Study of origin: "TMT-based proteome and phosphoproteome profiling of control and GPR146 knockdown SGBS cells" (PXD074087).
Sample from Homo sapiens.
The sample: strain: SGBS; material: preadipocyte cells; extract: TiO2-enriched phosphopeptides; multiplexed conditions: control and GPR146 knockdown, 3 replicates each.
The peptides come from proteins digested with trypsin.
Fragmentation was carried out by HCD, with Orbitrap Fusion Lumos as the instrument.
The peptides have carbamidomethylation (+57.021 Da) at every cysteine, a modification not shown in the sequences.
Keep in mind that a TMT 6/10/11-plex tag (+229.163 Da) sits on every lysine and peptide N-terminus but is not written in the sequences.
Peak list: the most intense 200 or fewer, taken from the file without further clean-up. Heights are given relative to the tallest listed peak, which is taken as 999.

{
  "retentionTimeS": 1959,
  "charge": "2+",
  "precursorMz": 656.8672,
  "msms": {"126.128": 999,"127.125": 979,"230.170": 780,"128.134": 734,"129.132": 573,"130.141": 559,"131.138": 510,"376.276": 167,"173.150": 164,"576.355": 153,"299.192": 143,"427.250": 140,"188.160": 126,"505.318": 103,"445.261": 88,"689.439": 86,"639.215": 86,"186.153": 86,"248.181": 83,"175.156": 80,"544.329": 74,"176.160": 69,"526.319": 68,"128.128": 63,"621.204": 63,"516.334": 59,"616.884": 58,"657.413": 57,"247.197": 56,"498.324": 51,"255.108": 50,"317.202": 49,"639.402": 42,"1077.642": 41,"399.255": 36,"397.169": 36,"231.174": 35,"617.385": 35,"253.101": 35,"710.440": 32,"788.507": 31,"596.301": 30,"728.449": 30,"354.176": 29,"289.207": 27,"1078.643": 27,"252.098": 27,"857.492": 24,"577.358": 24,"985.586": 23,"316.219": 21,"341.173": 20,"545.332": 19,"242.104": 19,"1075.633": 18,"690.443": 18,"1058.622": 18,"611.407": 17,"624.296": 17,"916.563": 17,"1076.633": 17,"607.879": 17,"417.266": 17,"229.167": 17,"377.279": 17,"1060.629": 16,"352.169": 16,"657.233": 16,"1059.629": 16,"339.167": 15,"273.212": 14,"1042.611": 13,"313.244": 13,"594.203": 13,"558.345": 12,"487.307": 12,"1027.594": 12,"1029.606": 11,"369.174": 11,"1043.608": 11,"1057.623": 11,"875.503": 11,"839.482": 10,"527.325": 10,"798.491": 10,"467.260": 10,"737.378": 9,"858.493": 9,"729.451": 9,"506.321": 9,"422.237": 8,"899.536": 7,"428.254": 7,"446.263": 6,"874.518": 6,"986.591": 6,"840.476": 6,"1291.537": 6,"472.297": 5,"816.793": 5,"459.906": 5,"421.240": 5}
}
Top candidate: S[Phospho]QVIAEK
Confidence: 0.99
Modifications: phosphorylation on S1
Formula: C49[13C]8H100N11[15N]2O19P
Calculated monoisotopic mass: 1311.7205 Da
Error: -0.5 ppm
Matched intensity: 74%
Bonds covered: 6 of 6
Measured neutral mass: 1311.720 Da
Order taken from the database: none
Ion assignments:
376.276  y1
505.318  y2
576.355  y3
689.439  y4
788.507  y5
916.563  y6
397.169  b1
624.296  b3
737.378  b4
487.307  y2-H2O
558.345  y3-H2O
899.536  y6-NH3
427.250  b2-H3PO4
526.319  b3-H3PO4
639.402  b4-H3PO4
710.440  b5-H3PO4
839.482  b6-H3PO4
369.174  a1
596.301  a3
607.879  p-H3PO4++
230.170  tag ion
126.128  reporter ion
127.125  reporter ion
128.128  reporter ion
128.134  reporter ion
129.132  reporter ion
130.141  reporter ion
131.138  reporter ion
231.174  tag ion M+1
377.279  y1 M+1
428.254  b2-H3PO4 M+1
506.321  y2 M+1
527.325  b3-H3PO4 M+1
577.358  y3 M+1
690.443  y4 M+1